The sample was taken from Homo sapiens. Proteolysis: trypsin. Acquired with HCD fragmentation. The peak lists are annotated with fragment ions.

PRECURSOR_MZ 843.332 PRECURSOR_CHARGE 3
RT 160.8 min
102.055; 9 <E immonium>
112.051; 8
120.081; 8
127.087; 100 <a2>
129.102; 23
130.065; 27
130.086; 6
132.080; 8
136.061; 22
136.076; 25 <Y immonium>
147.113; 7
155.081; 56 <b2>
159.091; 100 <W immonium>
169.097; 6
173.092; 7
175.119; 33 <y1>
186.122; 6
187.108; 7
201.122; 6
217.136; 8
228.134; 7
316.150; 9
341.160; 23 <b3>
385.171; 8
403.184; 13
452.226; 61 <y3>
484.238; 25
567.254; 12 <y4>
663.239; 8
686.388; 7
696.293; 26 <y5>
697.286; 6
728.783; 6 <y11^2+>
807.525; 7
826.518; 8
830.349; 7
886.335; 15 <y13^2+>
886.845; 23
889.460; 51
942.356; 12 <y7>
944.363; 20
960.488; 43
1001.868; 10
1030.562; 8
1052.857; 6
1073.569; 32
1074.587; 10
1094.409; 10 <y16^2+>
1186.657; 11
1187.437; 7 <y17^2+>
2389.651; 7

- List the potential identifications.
  GPWWDDWERDQDMDEDYNR
Conf.: 0.99